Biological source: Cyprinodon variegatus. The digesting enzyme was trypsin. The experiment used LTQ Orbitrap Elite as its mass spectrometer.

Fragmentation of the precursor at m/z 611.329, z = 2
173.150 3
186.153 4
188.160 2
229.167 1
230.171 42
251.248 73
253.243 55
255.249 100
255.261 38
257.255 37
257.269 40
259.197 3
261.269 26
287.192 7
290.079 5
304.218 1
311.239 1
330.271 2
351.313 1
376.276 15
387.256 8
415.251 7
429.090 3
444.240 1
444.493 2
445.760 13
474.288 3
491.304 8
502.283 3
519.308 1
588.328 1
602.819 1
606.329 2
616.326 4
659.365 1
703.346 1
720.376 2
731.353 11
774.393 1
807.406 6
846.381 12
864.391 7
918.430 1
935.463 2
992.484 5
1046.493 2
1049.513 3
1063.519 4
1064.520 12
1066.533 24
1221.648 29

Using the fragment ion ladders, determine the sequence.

The precursor, m/z 611.329 with charge state 2+, has neutral mass 1220.643 Da.

y fragments, read from the C-terminus, starting with one water and one proton (19.018):
y1 376.276: +357.258 = K(+229.16)
y2 491.304: +115.028 = D
y3 606.329: +115.025 = D
y4 720.376: +114.047 = N
y5 807.406: +87.030 = S
y6 935.463: +128.057 = Q
Gap between the last y ion and the whole peptide (MH+): 286.19 = G with the terminal +229.16

Stepping through the b ions from the N-terminus, beginning from a proton (1.007):
b1 287.192: +286.185 = G with the terminal +229.16
b2 415.251: +128.059 = Q
b3 502.283: +87.032 = S
b4 616.326: +114.043 = N
b5 731.353: +115.027 = D
b6 846.381: +115.028 = D
Last b ion to whole peptide (MH+, less water): 357.26 = K(+229.16)

For the matched peptide, [+229.1629]-GQSNDDK[+229.1629], the calculated mass is 1220.640 Da.

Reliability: confident, 99%
Peaks accounted for:
* 376.276 = y(1)
* 491.304 = y(2)
* 606.329 = y(3)
* 720.376 = y(4)
* 807.406 = y(5)
* 935.463 = y(6)
* 287.192 = b(1)
* 415.251 = b(2)
* 502.283 = b(3)
* 616.326 = b(4)
* 731.353 = b(5)
* 846.381 = b(6)
* 703.346 = y(4)-NH3
* 918.430 = y(6)-NH3
* 259.197 = a(1)
* 387.256 = a(2)
* 474.288 = a(3)
* 588.328 = a(4)
* 602.819 = precursor-NH3++
* 1221.648 = precursor
* 230.171 = whole tag